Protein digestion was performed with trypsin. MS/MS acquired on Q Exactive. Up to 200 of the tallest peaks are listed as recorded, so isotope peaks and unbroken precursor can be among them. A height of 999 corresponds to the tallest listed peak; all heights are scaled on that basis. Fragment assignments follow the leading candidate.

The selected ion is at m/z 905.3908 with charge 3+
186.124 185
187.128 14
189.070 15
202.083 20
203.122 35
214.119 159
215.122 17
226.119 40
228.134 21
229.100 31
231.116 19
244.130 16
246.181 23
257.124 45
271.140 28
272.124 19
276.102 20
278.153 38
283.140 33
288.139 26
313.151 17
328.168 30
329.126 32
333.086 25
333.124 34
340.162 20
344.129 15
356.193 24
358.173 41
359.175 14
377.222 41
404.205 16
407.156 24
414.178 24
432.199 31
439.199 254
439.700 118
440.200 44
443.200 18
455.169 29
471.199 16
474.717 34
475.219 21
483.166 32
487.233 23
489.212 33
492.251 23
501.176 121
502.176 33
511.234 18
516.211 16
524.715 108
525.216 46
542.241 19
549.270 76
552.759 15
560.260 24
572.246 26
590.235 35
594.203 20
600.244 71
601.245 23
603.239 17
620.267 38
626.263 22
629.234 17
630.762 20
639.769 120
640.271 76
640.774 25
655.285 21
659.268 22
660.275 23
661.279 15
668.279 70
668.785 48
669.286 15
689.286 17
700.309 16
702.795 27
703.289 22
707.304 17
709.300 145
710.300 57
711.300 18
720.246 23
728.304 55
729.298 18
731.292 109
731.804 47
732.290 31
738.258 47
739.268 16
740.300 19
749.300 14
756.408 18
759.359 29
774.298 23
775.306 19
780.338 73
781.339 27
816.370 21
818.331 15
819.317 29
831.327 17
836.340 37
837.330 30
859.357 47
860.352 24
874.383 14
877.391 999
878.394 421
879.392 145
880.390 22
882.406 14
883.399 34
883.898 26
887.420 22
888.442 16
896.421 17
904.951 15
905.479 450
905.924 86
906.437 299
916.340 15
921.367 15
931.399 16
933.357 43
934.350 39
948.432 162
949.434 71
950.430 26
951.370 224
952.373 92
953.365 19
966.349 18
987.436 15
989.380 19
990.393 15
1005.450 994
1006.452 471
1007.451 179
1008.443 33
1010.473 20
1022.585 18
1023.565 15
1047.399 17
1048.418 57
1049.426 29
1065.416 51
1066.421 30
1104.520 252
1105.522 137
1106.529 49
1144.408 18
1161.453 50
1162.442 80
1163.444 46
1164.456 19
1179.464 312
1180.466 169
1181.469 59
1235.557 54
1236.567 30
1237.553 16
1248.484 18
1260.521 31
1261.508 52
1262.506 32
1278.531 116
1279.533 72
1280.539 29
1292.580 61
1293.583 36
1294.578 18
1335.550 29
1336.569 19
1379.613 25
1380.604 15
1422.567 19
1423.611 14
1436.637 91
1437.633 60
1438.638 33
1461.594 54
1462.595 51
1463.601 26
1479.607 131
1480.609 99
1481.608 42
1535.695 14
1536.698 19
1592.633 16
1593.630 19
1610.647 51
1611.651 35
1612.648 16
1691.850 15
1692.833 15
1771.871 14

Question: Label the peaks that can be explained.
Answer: 186.124 a2, 187.128 a2 iso1, 189.070 internal GM, 202.083 internal GSG, 203.122 internal MV-CO, 214.119 b2, 215.122 b2 iso1, 226.119 internal GAP, 228.134 internal VGA, 229.100 internal PM, 231.116 internal MV, 244.130 internal VGS, 271.140 b3, 272.124 internal GDV, 276.102 internal SGM, 278.153 y2, 288.139 internal MVG, 328.168 internal PMV, 329.126 internal PAC(cam), 333.086 internal C(cam)GD, 333.124 internal GSGM, 340.162 b4-H2O, 344.129 internal DPM, 358.173 b4, 359.175 internal MVGA, 377.222 y3, 407.156 internal GSFD, 439.199 y8 2+, 439.700 y8 2+ iso1, 440.200 y8 2+ iso2, 443.200 internal DPMV, 474.717 y9 2+, 475.219 y9 2+ iso1, 487.233 b5-H2O, 492.251 y4, 501.176 internal PAC(cam)GD, 502.176 internal PAC(cam)GD iso1, 549.270 y5, 552.759 y11 2+, 600.244 internal PAC(cam)GDV, 601.245 internal PAC(cam)GDV iso1, 603.239 b6-NH3, 620.267 b6, 689.286 b7-H2O, 707.304 b7, 709.300 y6, 710.300 y6 iso1, 711.300 y6 iso2, 780.338 y7, 781.339 y7 iso1, 818.331 b8-H2O, 819.317 b8-NH3, 836.340 b8, 837.330 b8 iso1, 877.391 y8, 878.394 y8 iso1, 879.392 y8 iso2, 880.390 y8 iso3, 882.406 y18 2+, 931.399 y9-NH3, 933.357 b9-H2O, 934.350 b9-H2O iso1, 948.432 y9, 949.434 y9 iso1, 950.430 y9 iso2, 951.370 b9, 952.373 b9 iso1, 953.365 b9 iso2, 987.436 y10-H2O, 1005.450 y10, 1006.452 y10 iso1, 1007.451 y10 iso2, 1008.443 y10 iso3, 1048.418 b10, 1049.426 b10 iso1, 1104.520 y11, 1105.522 y11 iso1, 1106.529 y11 iso2, 1161.453 b11-H2O, 1162.442 b11-NH3, 1163.444 b11-NH3 iso1, 1164.456 b11-NH3 iso2, 1179.464 b11, 1180.466 b11 iso1, 1181.469 b11 iso2, 1235.557 y12, 1236.567 y12 iso1, 1237.553 y12 iso2, 1260.521 b12-H2O, 1261.508 b12-NH3, 1262.506 b12-NH3 iso1, 1278.531 b12, 1279.533 b12 iso1, 1280.539 b12 iso2, 1292.580 y13, 1293.583 y13 iso1, 1294.578 y13 iso2, 1335.550 b13, 1336.569 b13 iso1, 1379.613 y14, 1380.604 y14 iso1, 1436.637 y15, 1437.633 y15 iso1, 1438.638 y15 iso2, 1461.594 b15-H2O, 1462.595 b15-H2O iso1, 1463.601 b15-H2O iso2, 1479.607 b15, 1480.609 b15 iso1, 1481.608 b15 iso2, 1535.695 y16, 1536.698 y16 iso1, 1592.633 b16-H2O, 1593.630 b16-NH3, 1610.647 b16, 1611.651 b16 iso1, 1612.648 b16 iso2

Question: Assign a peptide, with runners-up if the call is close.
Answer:
#1 NVGSFDSEDPMVGSGMVGAPAC(cam)GDVMK (high)

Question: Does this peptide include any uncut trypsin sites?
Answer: No.